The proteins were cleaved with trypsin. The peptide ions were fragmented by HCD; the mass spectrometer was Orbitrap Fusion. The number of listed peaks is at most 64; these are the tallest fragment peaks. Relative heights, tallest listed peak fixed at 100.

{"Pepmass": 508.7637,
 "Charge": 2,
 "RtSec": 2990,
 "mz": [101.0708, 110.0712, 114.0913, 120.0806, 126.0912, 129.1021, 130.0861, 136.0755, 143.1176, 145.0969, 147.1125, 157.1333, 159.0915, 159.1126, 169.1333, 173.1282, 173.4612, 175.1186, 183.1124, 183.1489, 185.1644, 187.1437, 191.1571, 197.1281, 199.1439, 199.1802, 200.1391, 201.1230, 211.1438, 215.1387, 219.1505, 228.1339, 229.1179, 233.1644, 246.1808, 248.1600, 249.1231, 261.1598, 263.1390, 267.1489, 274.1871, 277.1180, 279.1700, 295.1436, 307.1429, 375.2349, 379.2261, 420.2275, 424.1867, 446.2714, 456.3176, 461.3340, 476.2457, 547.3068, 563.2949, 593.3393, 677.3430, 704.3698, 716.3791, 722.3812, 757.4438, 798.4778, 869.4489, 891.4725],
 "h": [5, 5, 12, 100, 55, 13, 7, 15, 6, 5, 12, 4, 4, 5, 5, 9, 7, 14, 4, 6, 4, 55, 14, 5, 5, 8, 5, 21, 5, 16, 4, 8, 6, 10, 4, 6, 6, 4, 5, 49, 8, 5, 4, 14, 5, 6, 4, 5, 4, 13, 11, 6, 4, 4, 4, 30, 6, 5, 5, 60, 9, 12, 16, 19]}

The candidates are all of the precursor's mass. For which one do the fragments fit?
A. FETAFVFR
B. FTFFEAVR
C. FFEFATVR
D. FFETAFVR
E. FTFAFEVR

Candidate C.

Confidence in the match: 0.99
Annotated peaks:
y1	175.1186
y2	274.1871
y3	375.2349
y4	446.2714
y5	593.3393
y6	722.3812
y7	869.4489
b2	295.1436
b3	424.1867
y6-H2O	704.3698
a2	267.1489
int TV-CO	173.1282
int TV-H2O	183.1124
int TV	201.1230
int FE-CO	249.1231
int FE	277.1180
immonium F	120.0806